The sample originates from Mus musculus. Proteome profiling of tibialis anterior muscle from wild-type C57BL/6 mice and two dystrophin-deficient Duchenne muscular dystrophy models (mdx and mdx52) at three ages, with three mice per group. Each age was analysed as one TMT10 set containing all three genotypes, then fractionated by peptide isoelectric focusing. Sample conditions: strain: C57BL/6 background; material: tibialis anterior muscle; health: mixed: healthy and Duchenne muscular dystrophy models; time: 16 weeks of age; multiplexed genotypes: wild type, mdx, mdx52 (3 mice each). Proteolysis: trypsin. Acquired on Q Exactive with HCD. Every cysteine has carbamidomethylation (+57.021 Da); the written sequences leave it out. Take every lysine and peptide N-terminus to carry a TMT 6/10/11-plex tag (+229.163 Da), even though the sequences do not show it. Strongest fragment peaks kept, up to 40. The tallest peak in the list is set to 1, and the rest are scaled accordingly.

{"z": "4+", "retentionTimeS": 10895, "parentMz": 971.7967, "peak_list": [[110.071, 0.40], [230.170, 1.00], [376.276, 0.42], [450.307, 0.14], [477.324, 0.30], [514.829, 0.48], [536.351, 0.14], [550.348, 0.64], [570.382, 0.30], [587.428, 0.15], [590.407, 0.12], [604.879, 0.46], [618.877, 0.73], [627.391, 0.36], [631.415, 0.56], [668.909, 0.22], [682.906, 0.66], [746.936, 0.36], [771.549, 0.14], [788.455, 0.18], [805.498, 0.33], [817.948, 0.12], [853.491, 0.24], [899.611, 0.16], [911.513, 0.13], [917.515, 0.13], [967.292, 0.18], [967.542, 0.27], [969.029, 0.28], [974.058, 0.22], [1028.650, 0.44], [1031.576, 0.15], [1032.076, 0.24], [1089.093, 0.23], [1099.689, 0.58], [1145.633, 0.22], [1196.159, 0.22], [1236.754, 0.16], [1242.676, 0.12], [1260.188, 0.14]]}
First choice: KALQEAHQQTLDDLQAEEDKVNTLTK isolated at M+1 (90%)
Modifications: only the fixed ones
Formula: C157[13C]16H288N40[15N]4O55
Bond coverage: 19 of 25
Observed mass: 3883.158 Da (M+1 peak)
Order taken from the database: A2-L3, A16-D19, K20-V21, N22-T23
Annotation:
m/z 230.170: intact tag
m/z 618.877: b7++
m/z 682.906: b8++
m/z 550.348: b6++
m/z 1099.689: b6
m/z 631.415: y7++
m/z 514.829: b5++
m/z 1028.650: b5
m/z 376.276: y1
m/z 110.071: immonium H
m/z 746.936: b9++
m/z 805.498: y5
m/z 477.324: y2
m/z 969.029: b13++
m/z 967.542: precursor-NH3++++ isotope
m/z 1032.076: y14++ isotope
m/z 853.491: y11++
m/z 1089.093: y15++
m/z 974.058: y13++
m/z 1145.633: y16++
m/z 1196.159: y17++
m/z 967.292: precursor-NH3++++
m/z 899.611: b4
m/z 1236.754: b7
m/z 1031.576: y14++
m/z 587.428: b1
m/z 1260.188: y18++
m/z 450.307: b4++
m/z 771.549: b3
m/z 917.515: y12++
m/z 911.513: b12++
m/z 590.407: y3